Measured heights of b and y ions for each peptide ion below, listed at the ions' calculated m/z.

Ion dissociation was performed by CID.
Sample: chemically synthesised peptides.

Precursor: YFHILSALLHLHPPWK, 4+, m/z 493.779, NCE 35
m/z = 215.626; int = 1.0; assignment = y3++
m/z = 264.152; int = 29.0; assignment = y4++
m/z = 281.145; int = 1.0; assignment = b4++
m/z = 305.505; int = 3.0; assignment = y7+++
m/z = 311.139; int = 6.0; assignment = b2
m/z = 332.682; int = 2.0; assignment = y5++
m/z = 333.192; int = 2.0; assignment = y2
m/z = 337.687; int = 5.0; assignment = b5++
m/z = 343.199; int = 6.0; assignment = y8+++
m/z = 381.203; int = 18.0; assignment = b6++
m/z = 389.224; int = 3.0; assignment = y6++
m/z = 399.226; int = 7.0; assignment = b10+++
m/z = 404.573; int = 9.0; assignment = y10+++
m/z = 416.721; int = 39.0; assignment = b7++
m/z = 430.245; int = 11.0; assignment = y3
m/z = 433.584; int = 16.0; assignment = y11+++
m/z = 436.920; int = 5.0; assignment = b11+++
m/z = 448.198; int = 21.0; assignment = b3
m/z = 457.753; int = 35.0; assignment = y7++
m/z = 471.278; int = 22.0; assignment = y12+++
m/z = 473.263; int = 19.0; assignment = b8++
m/z = 482.607; int = 17.0; assignment = b12+++
m/z = 508.973; int = 7.0; assignment = y13+++
m/z = 514.295; int = 32.0; assignment = y8++
m/z = 514.958; int = 4.0; assignment = b13+++
m/z = 527.298; int = 26.0; assignment = y4
m/z = 529.805; int = 3.0; assignment = b9++
m/z = 547.308; int = 1.0; assignment = b14+++
m/z = 554.659; int = 100.0; assignment = y14+++
m/z = 561.282; int = 12.0; assignment = b4
m/z = 570.837; int = 32.0; assignment = y9++
m/z = 598.335; int = 9.0; assignment = b10++
m/z = 603.682; int = 42.0; assignment = y15+++
m/z = 606.356; int = 24.0; assignment = y10++
m/z = 609.335; int = 8.0; assignment = b15+++
m/z = 649.872; int = 79.0; assignment = y11++
m/z = 654.877; int = 2.0; assignment = b11++
m/z = 664.357; int = 4.0; assignment = y5
m/z = 674.366; int = 9.0; assignment = b5
m/z = 706.414; int = 13.0; assignment = y12++
m/z = 723.406; int = 23.0; assignment = b12++
m/z = 761.398; int = 3.0; assignment = b6
m/z = 762.956; int = 5.0; assignment = y13++
m/z = 777.441; int = 5.0; assignment = y6
m/z = 832.435; int = 5.0; assignment = b7
m/z = 914.500; int = 2.0; assignment = y7
m/z = 945.519; int = 3.0; assignment = b8
m/z = 1058.603; int = 1.0; assignment = b9
m/z = 1308.746; int = 1.0; assignment = b11

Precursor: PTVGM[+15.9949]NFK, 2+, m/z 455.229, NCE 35
m/z = 147.113; int = 4.0; assignment = y1
m/z = 199.108; int = 34.0; assignment = b2
m/z = 294.181; int = 3.0; assignment = y2
m/z = 298.176; int = 4.0; assignment = b3
m/z = 355.198; int = 5.0; assignment = b4
m/z = 356.178; int = 3.0; assignment = y6++
m/z = 406.702; int = 17.0; assignment = y7++
m/z = 408.224; int = 3.0; assignment = y3
m/z = 502.233; int = 2.0; assignment = b5
m/z = 555.260; int = 5.0; assignment = y4
m/z = 612.281; int = 55.0; assignment = y5
m/z = 616.276; int = 4.0; assignment = b6
m/z = 711.349; int = 100.0; assignment = y6
m/z = 763.344; int = 5.0; assignment = b7
m/z = 812.397; int = 33.0; assignment = y7

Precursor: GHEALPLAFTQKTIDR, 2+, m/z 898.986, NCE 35
m/z = 324.130; int = 5.0; assignment = b3
m/z = 395.167; int = 9.0; assignment = b4
m/z = 504.278; int = 3.0; assignment = y4
m/z = 508.251; int = 25.0; assignment = b5
m/z = 632.373; int = 2.0; assignment = y5
m/z = 645.364; int = 5.0; assignment = y11++
m/z = 701.906; int = 1.0; assignment = y12++
m/z = 718.388; int = 2.0; assignment = b7
m/z = 737.425; int = 3.0; assignment = y13++
m/z = 760.431; int = 2.0; assignment = y6
m/z = 789.425; int = 5.0; assignment = b8
m/z = 801.946; int = 10.0; assignment = y14++
m/z = 861.479; int = 5.0; assignment = y7
m/z = 870.476; int = 2.0; assignment = y15++
m/z = 936.494; int = 3.0; assignment = b9
m/z = 1008.547; int = 11.0; assignment = y8
m/z = 1037.542; int = 1.0; assignment = b10
m/z = 1079.584; int = 8.0; assignment = y9
m/z = 1165.600; int = 2.0; assignment = b11
m/z = 1192.668; int = 3.0; assignment = y10
m/z = 1289.721; int = 100.0; assignment = y11
m/z = 1293.695; int = 2.0; assignment = b12
m/z = 1402.805; int = 7.0; assignment = y12
m/z = 1473.842; int = 5.0; assignment = y13
m/z = 1602.885; int = 2.0; assignment = y14
m/z = 1622.854; int = 5.0; assignment = b15

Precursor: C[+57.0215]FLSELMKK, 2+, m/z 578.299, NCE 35
m/z = 260.170; int = 4.9; assignment = y4++
m/z = 275.208; int = 7.3; assignment = y2
m/z = 308.106; int = 34.2; assignment = b2
m/z = 368.207; int = 4.9; assignment = y6++
m/z = 406.248; int = 7.3; assignment = y3
m/z = 421.190; int = 39.0; assignment = b3
m/z = 424.749; int = 4.9; assignment = y7++
m/z = 498.283; int = 4.9; assignment = y8++
m/z = 508.222; int = 4.9; assignment = b4
m/z = 519.332; int = 19.5; assignment = y4
m/z = 637.265; int = 7.3; assignment = b5
m/z = 648.375; int = 14.6; assignment = y5
m/z = 735.407; int = 80.5; assignment = y6
m/z = 750.349; int = 12.2; assignment = b6
m/z = 848.491; int = 100.0; assignment = y7
m/z = 881.390; int = 7.3; assignment = b7
m/z = 995.559; int = 4.9; assignment = y8
m/z = 1009.485; int = 7.3; assignment = b8

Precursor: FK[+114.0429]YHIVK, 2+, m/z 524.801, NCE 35
m/z = 246.181; int = 21.0; assignment = y2
m/z = 330.197; int = 1.0; assignment = y5++
m/z = 345.672; int = 4.0; assignment = b4++
m/z = 359.265; int = 18.0; assignment = y3
m/z = 390.214; int = 27.0; assignment = b2
m/z = 402.214; int = 15.0; assignment = b5++
m/z = 451.748; int = 36.0; assignment = b6++
m/z = 496.324; int = 64.0; assignment = y4
m/z = 553.277; int = 11.0; assignment = b3
m/z = 659.388; int = 100.0; assignment = y5
m/z = 690.336; int = 18.0; assignment = b4
m/z = 803.420; int = 44.0; assignment = b5
m/z = 901.525; int = 11.0; assignment = y6
m/z = 902.488; int = 64.0; assignment = b6

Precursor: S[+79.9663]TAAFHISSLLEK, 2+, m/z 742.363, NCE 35
m/z = 269.053; int = 8.0; assignment = b2
m/z = 276.155; int = 9.0; assignment = y2
m/z = 340.090; int = 16.0; assignment = b3
m/z = 389.239; int = 13.0; assignment = y3
m/z = 411.128; int = 7.0; assignment = b4
m/z = 463.769; int = 22.0; assignment = y8++
m/z = 502.324; int = 8.0; assignment = y4
m/z = 537.303; int = 17.0; assignment = y9++
m/z = 558.196; int = 2.0; assignment = b5
m/z = 572.822; int = 70.0; assignment = y10++
m/z = 589.356; int = 17.0; assignment = y5
m/z = 604.789; int = 2.0; assignment = b11++
m/z = 608.340; int = 70.0; assignment = y11++
m/z = 658.864; int = 100.0; assignment = y12++
m/z = 669.310; int = 3.0; assignment = b12++
m/z = 676.388; int = 93.0; assignment = y6
m/z = 695.255; int = 22.0; assignment = b6
m/z = 789.472; int = 58.0; assignment = y7
m/z = 808.339; int = 18.0; assignment = b7
m/z = 895.371; int = 5.0; assignment = b8
m/z = 926.531; int = 95.0; assignment = y8
m/z = 982.403; int = 2.0; assignment = b9
m/z = 1073.599; int = 67.0; assignment = y9
m/z = 1095.487; int = 7.0; assignment = b10
m/z = 1144.636; int = 48.0; assignment = y10
m/z = 1208.571; int = 12.0; assignment = b11
m/z = 1215.673; int = 2.0; assignment = y11
m/z = 1337.614; int = 15.0; assignment = b12

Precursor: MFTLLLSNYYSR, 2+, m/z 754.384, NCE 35
m/z = 262.151; int = 9.1; assignment = y2
m/z = 279.116; int = 3.6; assignment = b2
m/z = 380.164; int = 7.3; assignment = b3
m/z = 425.214; int = 16.4; assignment = y3
m/z = 493.248; int = 7.3; assignment = b4
m/z = 588.278; int = 32.7; assignment = y4
m/z = 606.332; int = 29.1; assignment = b5
m/z = 615.330; int = 5.5; assignment = y10++
m/z = 688.864; int = 3.6; assignment = y11++
m/z = 702.321; int = 38.2; assignment = y5
m/z = 719.416; int = 47.3; assignment = b6
m/z = 789.353; int = 100.0; assignment = y6
m/z = 806.448; int = 10.9; assignment = b7
m/z = 902.437; int = 72.7; assignment = y7
m/z = 920.491; int = 5.5; assignment = b8
m/z = 1015.521; int = 34.5; assignment = y8
m/z = 1083.554; int = 10.9; assignment = b9
m/z = 1128.605; int = 5.5; assignment = y9
m/z = 1229.652; int = 12.7; assignment = y10
m/z = 1246.618; int = 21.8; assignment = b10
m/z = 1333.650; int = 3.6; assignment = b11

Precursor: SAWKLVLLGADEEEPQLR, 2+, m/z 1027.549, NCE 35
m/z = 345.156; int = 1.0; assignment = b3
m/z = 416.262; int = 1.0; assignment = y3
m/z = 473.251; int = 2.0; assignment = b4
m/z = 484.800; int = 1.0; assignment = b9++
m/z = 513.314; int = 29.0; assignment = y4
m/z = 520.319; int = 1.0; assignment = b10++
m/z = 543.757; int = 1.0; assignment = y9++
m/z = 572.267; int = 1.0; assignment = y10++
m/z = 577.832; int = 3.0; assignment = b11++
m/z = 586.335; int = 9.0; assignment = b5
m/z = 642.357; int = 10.0; assignment = y5
m/z = 685.403; int = 15.0; assignment = b6
m/z = 771.400; int = 6.0; assignment = y6
m/z = 791.428; int = 2.0; assignment = y14++
m/z = 798.487; int = 21.0; assignment = b7
m/z = 819.922; int = 2.0; assignment = b15++
m/z = 855.475; int = 8.0; assignment = y15++
m/z = 900.442; int = 17.0; assignment = y7
m/z = 911.571; int = 49.0; assignment = b8
m/z = 940.494; int = 2.0; assignment = b17++
m/z = 948.515; int = 5.0; assignment = y16++
m/z = 968.593; int = 15.0; assignment = b9
m/z = 984.033; int = 6.0; assignment = y17++
m/z = 1015.469; int = 17.0; assignment = y8
m/z = 1039.630; int = 7.0; assignment = b10
m/z = 1086.506; int = 24.0; assignment = y9
m/z = 1143.528; int = 100.0; assignment = y10
m/z = 1154.657; int = 10.0; assignment = b11
m/z = 1256.612; int = 34.0; assignment = y11
m/z = 1283.699; int = 4.0; assignment = b12
m/z = 1369.696; int = 36.0; assignment = y12
m/z = 1412.742; int = 7.0; assignment = b13
m/z = 1468.764; int = 17.0; assignment = y13
m/z = 1541.785; int = 22.0; assignment = b14
m/z = 1581.848; int = 10.0; assignment = y14
m/z = 1766.896; int = 1.0; assignment = b16
m/z = 1879.980; int = 3.0; assignment = b17